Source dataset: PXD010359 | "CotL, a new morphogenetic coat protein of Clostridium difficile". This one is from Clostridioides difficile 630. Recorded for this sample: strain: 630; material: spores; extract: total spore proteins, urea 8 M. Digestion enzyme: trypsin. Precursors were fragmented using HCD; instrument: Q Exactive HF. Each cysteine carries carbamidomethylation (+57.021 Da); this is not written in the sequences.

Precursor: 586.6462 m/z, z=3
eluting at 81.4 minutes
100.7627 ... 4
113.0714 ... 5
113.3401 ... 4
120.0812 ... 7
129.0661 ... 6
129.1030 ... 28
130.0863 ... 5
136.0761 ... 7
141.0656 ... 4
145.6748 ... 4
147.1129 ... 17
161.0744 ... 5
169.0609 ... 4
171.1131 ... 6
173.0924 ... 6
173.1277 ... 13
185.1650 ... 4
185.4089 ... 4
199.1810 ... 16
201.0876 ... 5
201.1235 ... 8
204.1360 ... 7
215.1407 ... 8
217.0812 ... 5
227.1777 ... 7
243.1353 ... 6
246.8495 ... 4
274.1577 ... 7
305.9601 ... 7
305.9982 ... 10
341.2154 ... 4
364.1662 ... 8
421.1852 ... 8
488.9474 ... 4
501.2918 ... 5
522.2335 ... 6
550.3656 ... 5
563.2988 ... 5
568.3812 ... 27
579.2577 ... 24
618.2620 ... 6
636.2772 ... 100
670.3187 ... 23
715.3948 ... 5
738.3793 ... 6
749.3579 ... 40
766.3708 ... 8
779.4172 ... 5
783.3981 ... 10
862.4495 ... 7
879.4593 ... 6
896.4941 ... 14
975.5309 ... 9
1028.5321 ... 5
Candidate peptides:
#1 AENQNLILILGGTGCGK - firm, 99%
Modifications: only the fixed ones
Error: +1.5 ppm
Intensity explained: 66%
Species: Clostridioides difficile
Observed mass: 1756.917 Da
Stretches of unproven order: A1-E2, N3-L6
Labelled peaks:
mz,ion
147.11,y1
204.14,y2
364.17,y3
421.19,y4
522.23,y5
579.26,y6
636.28,y7
749.36,y8
862.45,y9
975.53,y10
779.42,y15++
201.09,b2
670.32,b6
783.40,b7
896.49,b8
129.10,y1-H2O
130.09,y1-NH3
618.26,y7-H2O
766.37,b7-NH3
879.46,b8-NH3
173.09,a2
171.11,internal LG
199.18,internal LI-CO
227.18,internal LI